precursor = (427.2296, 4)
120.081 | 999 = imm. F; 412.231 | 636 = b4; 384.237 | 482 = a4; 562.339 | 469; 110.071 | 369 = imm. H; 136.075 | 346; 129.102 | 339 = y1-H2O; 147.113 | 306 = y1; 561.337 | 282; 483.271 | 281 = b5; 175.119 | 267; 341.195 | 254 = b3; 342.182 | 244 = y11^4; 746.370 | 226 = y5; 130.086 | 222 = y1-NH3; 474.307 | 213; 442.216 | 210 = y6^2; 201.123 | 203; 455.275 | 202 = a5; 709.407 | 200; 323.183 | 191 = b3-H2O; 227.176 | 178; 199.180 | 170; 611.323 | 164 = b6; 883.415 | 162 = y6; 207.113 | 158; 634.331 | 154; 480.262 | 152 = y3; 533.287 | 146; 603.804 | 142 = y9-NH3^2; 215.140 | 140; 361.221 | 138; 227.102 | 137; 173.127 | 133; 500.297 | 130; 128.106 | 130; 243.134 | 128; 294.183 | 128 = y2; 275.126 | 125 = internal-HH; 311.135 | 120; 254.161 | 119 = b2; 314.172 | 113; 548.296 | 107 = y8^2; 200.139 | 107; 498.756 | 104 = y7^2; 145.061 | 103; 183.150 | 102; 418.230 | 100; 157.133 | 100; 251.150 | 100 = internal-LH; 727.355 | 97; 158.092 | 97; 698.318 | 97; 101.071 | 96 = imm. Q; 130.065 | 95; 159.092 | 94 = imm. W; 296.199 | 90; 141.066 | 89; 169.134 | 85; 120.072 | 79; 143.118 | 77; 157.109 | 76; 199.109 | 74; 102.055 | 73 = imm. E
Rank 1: RPSAAQVLHHEWFK 99%
Modified residues: none
Elemental formula: C79H116N24O19
Monoisotopic mass: 1704.8849 Da
Mass error: +2.6 ppm
Share of listed intensity explained: 55%
Bond coverage: 11 of 13
Species: Toxoplasma gondii
Residues whose order the peaks leave open: R1-P2, H10-E11

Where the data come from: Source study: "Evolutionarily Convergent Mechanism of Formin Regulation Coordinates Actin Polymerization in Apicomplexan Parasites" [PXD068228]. The origin of the sample is Toxoplasma gondii ME49. Conditions of this sample: strain: ME49; extract: in-gel tryptic digest. Digestion: trypsin. MS/MS acquired on Orbitrap Eclipse.